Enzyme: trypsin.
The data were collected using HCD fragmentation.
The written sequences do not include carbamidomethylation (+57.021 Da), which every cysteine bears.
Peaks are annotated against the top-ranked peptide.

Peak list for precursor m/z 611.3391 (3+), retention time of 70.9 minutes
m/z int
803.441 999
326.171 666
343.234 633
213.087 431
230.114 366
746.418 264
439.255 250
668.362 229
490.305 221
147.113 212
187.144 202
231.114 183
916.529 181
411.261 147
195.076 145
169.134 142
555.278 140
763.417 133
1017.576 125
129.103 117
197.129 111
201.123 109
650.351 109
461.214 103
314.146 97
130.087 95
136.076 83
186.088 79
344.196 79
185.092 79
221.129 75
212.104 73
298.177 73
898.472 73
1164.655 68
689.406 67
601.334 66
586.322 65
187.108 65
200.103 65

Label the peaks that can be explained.
y1 147.113; y3 343.234; y4 490.305; y6 689.406; y7 746.418; y8 803.441; y9 916.529; y10 1017.576; b2 230.114; b5 555.278; b6 668.362; y1-H2O 129.103; y1-NH3 130.087; y5-NH3 601.334; b2-H2O 212.104; b2-NH3 213.087; b6-H2O 650.351; b8-H2O 898.472; PV-CO internal 169.134; GGA internal 186.088; PV internal 197.129; AQ internal 200.103; GGAQ internal 314.146; PDL internal 326.171; FPV internal 344.196; PDLI internal 439.255; PDLIF internal 586.322

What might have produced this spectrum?
TQPDLIFTIGGAQFPVK
Confidence in the match: near certain, 99%